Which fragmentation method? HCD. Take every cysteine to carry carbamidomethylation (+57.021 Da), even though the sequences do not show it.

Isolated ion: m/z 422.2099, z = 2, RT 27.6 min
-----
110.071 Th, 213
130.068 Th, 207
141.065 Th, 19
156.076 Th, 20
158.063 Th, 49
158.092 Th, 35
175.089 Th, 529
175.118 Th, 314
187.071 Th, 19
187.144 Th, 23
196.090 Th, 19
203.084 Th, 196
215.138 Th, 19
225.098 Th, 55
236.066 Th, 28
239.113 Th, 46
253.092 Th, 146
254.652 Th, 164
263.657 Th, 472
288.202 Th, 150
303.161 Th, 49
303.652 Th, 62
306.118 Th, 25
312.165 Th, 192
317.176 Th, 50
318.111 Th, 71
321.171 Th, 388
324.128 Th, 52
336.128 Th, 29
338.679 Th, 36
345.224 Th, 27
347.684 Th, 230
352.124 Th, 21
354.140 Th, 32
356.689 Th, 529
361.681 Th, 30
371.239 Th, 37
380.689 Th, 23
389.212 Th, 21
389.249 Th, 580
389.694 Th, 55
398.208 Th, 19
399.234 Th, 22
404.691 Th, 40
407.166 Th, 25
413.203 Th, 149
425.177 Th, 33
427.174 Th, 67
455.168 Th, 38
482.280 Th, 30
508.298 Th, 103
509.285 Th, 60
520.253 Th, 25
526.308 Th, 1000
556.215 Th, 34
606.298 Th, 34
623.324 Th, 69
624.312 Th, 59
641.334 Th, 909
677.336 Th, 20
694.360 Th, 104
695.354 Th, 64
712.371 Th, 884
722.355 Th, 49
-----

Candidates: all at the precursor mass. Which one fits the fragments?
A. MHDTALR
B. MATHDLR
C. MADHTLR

C fits best.

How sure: very high, 99%
Matched peaks: 526.31 = y4, 641.33 = y5, 712.37 = y6, 389.25 = y3, 356.69 = y6^2, 175.09 = a2, 263.66 = y4^2, 321.17 = y5^2, 175.12 = y1, 347.68 = y6-18^2, 110.07 = imm. H, 203.08 = b2, 312.17 = y5-18^2, 254.65 = y4-18^2, 288.20 = y2, 413.20 = precursor-18^2, 253.09 = int DH, 694.36 = y6-18, 508.30 = y4-18, 318.11 = b3, 623.32 = y5-18, 427.17 = a4, 509.29 = y4-17, 624.31 = y5-17, 225.10 = int DH-28, 324.13 = int ADH, 239.11 = int HT, 455.17 = b4, 371.24 = y3-18, 158.09 = y1-17, 556.22 = b5, 425.18 = int ADHT, 354.14 = int DHT, 336.13 = int DHT-18, 187.14 = int TL-28, 215.14 = int TL, 187.07 = int AD